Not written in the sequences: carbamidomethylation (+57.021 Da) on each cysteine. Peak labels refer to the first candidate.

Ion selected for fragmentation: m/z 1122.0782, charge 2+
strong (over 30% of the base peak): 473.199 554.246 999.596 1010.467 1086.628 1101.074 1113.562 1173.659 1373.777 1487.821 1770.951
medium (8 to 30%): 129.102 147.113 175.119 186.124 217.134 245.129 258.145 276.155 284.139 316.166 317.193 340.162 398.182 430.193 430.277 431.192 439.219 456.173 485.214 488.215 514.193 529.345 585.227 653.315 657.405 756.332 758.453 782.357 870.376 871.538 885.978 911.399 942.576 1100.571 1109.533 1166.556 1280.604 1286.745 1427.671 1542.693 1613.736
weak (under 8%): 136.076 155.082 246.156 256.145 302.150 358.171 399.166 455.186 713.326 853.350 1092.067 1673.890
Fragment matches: y13 = 1173.659, b4 = 473.199, y15 = 1373.777, y18 = 1770.951, parent-NH3^2 = 1113.562, y12 = 1086.628, y16 = 1487.821, y11 = 999.596, y14 = 1286.745, y8 = 758.453, y9 = 871.538, y4 = 430.277, y7 = 657.405, y1 = 175.119, internal-PWN = 398.182, y18^2 = 885.978, y3 = 317.193, b4-NH3 = 456.173, y10 = 942.576, b6 = 756.332, internal-PW = 284.139, b3-H2O = 340.162, internal-PWNS = 485.214, y5 = 529.345, internal-KE = 258.145, b7 = 870.376, y17 = 1673.890, b3 = 358.171, b7-NH3 = 853.350, y2 = 246.156, internal-DPW = 399.166, internal-PW-CO = 256.145, b4-H2O = 455.186
Putative IDs:
- (carb)-GKEDPWNSISSGALTGAVLAAR - very likely, 85%
- something unlisted - long shot, 15%
Modifications: carbamylation on the N-terminus
Elemental formula: C96H155N29O33
Monoisotopic mass: 2242.1342 Da
Share of listed intensity explained: 55%
Protein match: Mitochondrial import inner membrane translocase subunit Tim17-B (Timm17b, Q9Z0V7)
Position in protein: 85-106
Taxon: Mus musculus
Measured neutral mass: 2242.142 Da
Residues whose order the peaks leave open: G1-E3, G16-A17

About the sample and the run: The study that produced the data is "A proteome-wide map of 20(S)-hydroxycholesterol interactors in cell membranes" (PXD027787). Species of origin: Mus musculus. Conditions of this sample: strain: NIH3T3; material: cell lysate; extract: biotinylated 20(S)-hydroxycholesterol probe pulldown. The digestion used trypsin. Ion dissociation was performed by HCD.